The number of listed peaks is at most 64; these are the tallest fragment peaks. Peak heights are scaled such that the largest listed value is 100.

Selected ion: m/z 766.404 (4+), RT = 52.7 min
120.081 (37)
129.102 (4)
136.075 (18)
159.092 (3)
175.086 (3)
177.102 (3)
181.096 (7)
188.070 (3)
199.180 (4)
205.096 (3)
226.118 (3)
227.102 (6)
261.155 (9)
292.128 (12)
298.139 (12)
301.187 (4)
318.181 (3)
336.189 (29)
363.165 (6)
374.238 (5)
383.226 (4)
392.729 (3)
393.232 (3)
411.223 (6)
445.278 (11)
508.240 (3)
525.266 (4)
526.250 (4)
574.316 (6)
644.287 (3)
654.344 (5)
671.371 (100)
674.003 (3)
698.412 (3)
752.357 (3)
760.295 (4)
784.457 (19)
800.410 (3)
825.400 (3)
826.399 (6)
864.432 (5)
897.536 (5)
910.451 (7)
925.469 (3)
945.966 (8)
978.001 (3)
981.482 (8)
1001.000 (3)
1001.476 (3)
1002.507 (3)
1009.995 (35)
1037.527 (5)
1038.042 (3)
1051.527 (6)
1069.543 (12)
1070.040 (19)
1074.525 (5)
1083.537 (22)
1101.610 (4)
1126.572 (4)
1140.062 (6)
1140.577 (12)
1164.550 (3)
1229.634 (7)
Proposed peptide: YQAFELIHARW(+15.99)AM(+15.99)LGAAGFIIPEALNK - likely
Neutral mass: 3061.587 Da
Peak annotations: imm F 120.081; y1-H2O 129.102; imm Y 136.075; imm W 159.092; internal-GF-CO 177.102; internal-GF 205.096; internal-PE 227.102; y2 261.155; b2 292.128; internal-PEA 298.139; internal-GFI 318.181; y6(2+) 336.189; b3 363.165; y3 374.238; y7(2+) 392.729; internal-IPEA 411.223; y4 445.278; internal-PEALN 525.266; y5 574.316; y6-NH3 654.344; y6 671.371; y14-H2O(2+) 698.412; b6 752.357; y7 784.457; b13(2+) 825.400; y8 897.536; b15(2+) 910.451; b16(2+) 945.966; b17(2+) 981.482; b18-H2O(2+) 1001.000; b18-NH3(2+) 1001.476; b8 1002.507; b18(2+) 1009.995; b19-H2O(2+) 1074.525; b19(2+) 1083.537; y10 1101.610; b20(2+) 1140.062; b10 1229.634

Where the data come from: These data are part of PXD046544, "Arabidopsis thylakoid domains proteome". Organism(s): Arabidopsis thaliana. Recorded for this sample: strain: Col-0; genotype: wild type; material: thylakoid grana fraction. The peptides come from proteins digested with trypsin. Instrument: Q Exactive, HCD.